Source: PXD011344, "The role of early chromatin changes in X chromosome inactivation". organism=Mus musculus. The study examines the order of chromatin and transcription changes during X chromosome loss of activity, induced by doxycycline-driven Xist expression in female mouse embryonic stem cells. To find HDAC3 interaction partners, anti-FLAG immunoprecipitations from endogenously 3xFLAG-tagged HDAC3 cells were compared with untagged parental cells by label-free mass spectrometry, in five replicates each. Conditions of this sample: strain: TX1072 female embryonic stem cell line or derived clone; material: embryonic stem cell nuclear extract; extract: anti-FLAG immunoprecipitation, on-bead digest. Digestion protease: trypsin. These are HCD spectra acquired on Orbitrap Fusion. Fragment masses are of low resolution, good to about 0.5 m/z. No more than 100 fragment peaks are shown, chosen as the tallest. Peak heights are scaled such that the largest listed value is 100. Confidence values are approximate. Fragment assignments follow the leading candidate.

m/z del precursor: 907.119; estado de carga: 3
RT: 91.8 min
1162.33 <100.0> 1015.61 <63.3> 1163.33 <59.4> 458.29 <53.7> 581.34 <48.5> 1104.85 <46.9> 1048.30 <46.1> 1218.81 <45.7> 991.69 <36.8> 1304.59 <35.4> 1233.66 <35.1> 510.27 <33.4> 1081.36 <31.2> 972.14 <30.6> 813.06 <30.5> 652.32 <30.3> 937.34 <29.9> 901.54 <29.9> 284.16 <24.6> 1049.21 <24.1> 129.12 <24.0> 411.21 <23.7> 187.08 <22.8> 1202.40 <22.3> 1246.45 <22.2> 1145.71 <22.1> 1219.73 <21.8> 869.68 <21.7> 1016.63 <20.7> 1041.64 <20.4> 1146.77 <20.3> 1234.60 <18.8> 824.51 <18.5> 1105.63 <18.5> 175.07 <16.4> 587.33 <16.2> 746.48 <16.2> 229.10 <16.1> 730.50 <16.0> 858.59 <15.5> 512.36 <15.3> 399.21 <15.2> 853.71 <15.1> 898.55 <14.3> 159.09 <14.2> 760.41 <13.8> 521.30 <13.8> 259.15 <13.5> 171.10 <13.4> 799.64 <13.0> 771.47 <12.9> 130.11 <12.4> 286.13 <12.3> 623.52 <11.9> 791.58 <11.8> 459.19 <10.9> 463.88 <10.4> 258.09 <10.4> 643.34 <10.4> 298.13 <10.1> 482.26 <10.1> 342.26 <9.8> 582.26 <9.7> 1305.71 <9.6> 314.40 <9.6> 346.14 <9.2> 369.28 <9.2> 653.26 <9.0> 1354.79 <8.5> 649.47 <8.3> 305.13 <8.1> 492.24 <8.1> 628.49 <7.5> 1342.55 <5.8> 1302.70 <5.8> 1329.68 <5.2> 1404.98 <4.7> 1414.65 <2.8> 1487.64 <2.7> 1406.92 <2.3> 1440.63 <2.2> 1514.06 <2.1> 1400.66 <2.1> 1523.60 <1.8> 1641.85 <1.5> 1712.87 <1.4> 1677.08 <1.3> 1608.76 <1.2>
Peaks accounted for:
y3 +AQK	346.14
y11	1246.45
y14 +CKM	1608.76
y17++ +DEE	991.69
y18++ +L	1048.30
y19++ +L	1104.85
y20++ +D	1162.33
y21++ +L	1218.81
y21+++	813.06
b2 +LG	171.10
b3 +I	284.16
b5 +LD	512.36
b12	1342.55
b23+++	858.59
y1-H2O	129.12
y2-NH3	258.09
y13-H2O	1487.64
a4	369.28
immonium W	159.09
Call: LGILDLLDEECKMPKGTDDTWAQK, secure
Modifications: none
Elemental formula: C118H191N29O40S2
Calculated monoisotopic mass: 2718.3245 Da
Share of listed intensity explained: 29%
Backbone bonds with an ion: 11 of 23
Protein's organism: Mus musculus
Precursor neutral mass: 2718.335 Da